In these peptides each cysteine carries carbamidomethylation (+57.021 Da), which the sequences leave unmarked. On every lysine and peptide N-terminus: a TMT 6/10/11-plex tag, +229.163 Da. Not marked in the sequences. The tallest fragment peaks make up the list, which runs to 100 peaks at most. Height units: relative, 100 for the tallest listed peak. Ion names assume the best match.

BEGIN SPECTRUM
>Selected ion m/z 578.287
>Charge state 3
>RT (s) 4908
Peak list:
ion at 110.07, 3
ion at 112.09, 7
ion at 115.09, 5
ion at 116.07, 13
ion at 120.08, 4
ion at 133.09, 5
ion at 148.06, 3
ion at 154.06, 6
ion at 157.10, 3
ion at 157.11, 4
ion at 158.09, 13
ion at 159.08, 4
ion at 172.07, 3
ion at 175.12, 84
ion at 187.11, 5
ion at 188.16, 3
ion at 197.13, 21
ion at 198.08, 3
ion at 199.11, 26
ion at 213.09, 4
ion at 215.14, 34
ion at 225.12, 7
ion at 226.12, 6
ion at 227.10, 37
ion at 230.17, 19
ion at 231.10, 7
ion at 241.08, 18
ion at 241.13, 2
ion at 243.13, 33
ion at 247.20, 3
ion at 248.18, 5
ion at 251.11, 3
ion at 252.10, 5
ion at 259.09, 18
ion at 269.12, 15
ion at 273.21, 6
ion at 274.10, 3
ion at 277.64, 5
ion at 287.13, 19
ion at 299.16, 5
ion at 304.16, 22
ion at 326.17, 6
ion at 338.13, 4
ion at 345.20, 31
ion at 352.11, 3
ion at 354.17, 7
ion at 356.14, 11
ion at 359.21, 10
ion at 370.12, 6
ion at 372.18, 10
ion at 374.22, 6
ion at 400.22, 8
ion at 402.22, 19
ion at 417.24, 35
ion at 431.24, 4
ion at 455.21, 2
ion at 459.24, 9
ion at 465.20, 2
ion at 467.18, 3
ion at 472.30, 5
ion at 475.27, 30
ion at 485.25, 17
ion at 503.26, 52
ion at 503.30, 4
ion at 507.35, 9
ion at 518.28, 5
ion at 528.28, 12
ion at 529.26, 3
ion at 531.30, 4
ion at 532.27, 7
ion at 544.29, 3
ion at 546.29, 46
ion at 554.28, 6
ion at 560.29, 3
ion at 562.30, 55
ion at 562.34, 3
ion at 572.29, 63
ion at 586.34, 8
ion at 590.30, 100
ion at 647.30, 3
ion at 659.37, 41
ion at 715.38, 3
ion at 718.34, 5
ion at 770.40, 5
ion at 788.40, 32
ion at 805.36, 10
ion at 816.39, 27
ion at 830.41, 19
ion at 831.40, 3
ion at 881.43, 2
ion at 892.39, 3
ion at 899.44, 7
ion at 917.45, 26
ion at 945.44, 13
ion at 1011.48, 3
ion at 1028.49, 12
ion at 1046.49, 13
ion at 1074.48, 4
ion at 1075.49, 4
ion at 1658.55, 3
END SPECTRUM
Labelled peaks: y1 +R 175.12, y2 +E 304.16, y3 +I 417.24, y4 +E 546.29, y5 +I 659.37, y6 +E 788.40, y7 +E 917.45, y8 +E 1046.49, b1 +D 345.20, b2 +G 402.22, b3 +T 503.26, b4 +S 590.30, b6 +PE 816.39, b7 +E 945.44, b8 +E 1074.48, y1-H2O 157.11, y1-NH3 158.09, y2-NH3 287.13, y3-NH3 400.22, y4-H2O 528.28, y4-NH3 529.26, y6-H2O 770.40, y7-H2O 899.44, y8-H2O 1028.49, b3-H2O 485.25, a2 374.22, a3 475.27, a4 562.30, GT internal 159.08, PE-CO internal 199.11, EI-CO internal 215.14, EI-H2O internal 225.12, PE internal 227.10, EE-CO internal 231.10, EE-H2O internal 241.08, EI internal 243.13, EE internal 259.09, PEE-H2O internal 338.13, EEI-H2O internal 354.17, PEE internal 356.14, EEI internal 372.18, R-NH3 immonium 112.09, tag ion 230.17, b8 isotope 1075.49
Suggested sequence: DGTSPEEEIEIER [0.99]
Mods: only the fixed ones
Elemental formula: C69[13C]4H118N17[15N]O30
Calculated mass: 1731.8366 Da
Explained intensity: 73%
Cleavages seen: 12 of 12
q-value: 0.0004
Protein match: ESF1 homolog (ESF1, Q9H501)
Taxon: Homo sapiens
Precursor neutral mass: 1731.839 Da
Order taken from the database: none

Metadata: The analysed material came from Homo sapiens. Proteolysis was carried out with trypsin. MS/MS acquired on Q Exactive.